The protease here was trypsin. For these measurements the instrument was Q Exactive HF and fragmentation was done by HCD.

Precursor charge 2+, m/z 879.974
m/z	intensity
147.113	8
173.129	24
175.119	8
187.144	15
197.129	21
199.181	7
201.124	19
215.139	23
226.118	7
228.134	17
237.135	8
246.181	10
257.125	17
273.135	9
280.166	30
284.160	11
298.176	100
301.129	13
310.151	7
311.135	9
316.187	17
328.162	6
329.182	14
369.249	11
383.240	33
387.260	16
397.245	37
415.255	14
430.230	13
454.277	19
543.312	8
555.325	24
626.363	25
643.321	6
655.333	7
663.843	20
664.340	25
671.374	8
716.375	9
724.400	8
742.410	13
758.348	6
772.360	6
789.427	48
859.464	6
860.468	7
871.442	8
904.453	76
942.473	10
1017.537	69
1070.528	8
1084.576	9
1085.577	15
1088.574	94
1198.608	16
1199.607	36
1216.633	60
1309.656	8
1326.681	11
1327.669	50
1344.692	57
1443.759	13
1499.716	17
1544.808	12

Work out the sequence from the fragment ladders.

Neutral precursor mass: 1757.933 Da, from m/z 879.974 at charge 2+.

Starting from water plus a proton (19.018), the y series reads from the C-terminus:
y1 147.113: +128.095 = K
y2 246.181: +99.068 = V
y3 383.240: +137.059 = H
y4 454.277: +71.037 = A
y5 555.325: +101.048 = T
y6 626.363: +71.038 = A
y7 789.427: +163.064 = Y
y8 904.453: +115.026 = D
y9 1017.537: +113.084 = L/I
y10 1088.574: +71.037 = A
y11 1216.633: +128.059 = Q
y12 1344.692: +128.059 = Q
y13 1443.759: +99.067 = V
y14 1544.808: +101.049 = T
Difference between MH+ and the last y ion: 214.13 = a gap that fits L/I + T (order open)

Start at 1.007 (a proton) and follow the b series from the N-terminus:
b2 215.139: +214.132 = a gap that fits L/I + T (order open)
b3 316.187: +101.048 = T
b4 415.255: +99.068 = V
b5 543.312: +128.057 = Q
b6 671.374: +128.062 = Q
b7 742.410: +71.036 = A

Together the steps give [214.132]TVQQALDYATAHVK, with each open stretch written as its mass. Mass does not tell L from I, so L stands for either.

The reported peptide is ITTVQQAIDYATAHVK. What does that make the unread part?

The gap of 214.132 is IT, calculated 214.132.
Its calculated mass is 1757.931 Da, and the precursor gives 1757.933.

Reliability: secure
Identified fragments:
m/z 147.113: y1+ +K
m/z 246.181: y2+ +V
m/z 383.240: y3+ +H
m/z 454.277: y4+ +A
m/z 555.325: y5+ +T
m/z 626.363: y6+ +A
m/z 789.427: y7+ +Y
m/z 904.453: y8+ +D
m/z 1017.537: y9+ +I
m/z 1088.574: y10+ +A
m/z 1216.633: y11+ +Q
m/z 1344.692: y12+ +Q
m/z 1443.759: y13+ +V
m/z 1544.808: y14+ +T
m/z 215.139: b2+ +IT
m/z 316.187: b3+ +T
m/z 415.255: b4+ +V
m/z 543.312: b5+ +Q
m/z 671.374: b6+ +Q
m/z 742.410: b7+ +A
m/z 1199.607: y11-NH3+
m/z 1326.681: y12-H2O+
m/z 1327.669: y12-NH3+
m/z 663.843: y12-H2O++
m/z 664.340: y12-NH3++
m/z 197.129: b2-H2O+
m/z 298.176: b3-H2O+
m/z 397.245: b4-H2O+
m/z 724.400: b7-H2O+
m/z 187.144: a2+
m/z 387.260: a4+
m/z 173.129: int. TV-CO
m/z 201.124: int. TV
m/z 228.134: int. VQ
m/z 237.135: int. HV
m/z 257.125: int. QQ
m/z 310.151: int. TAH
m/z 328.162: int. QQA
m/z 329.182: int. TVQ
m/z 430.230: int. TTVQ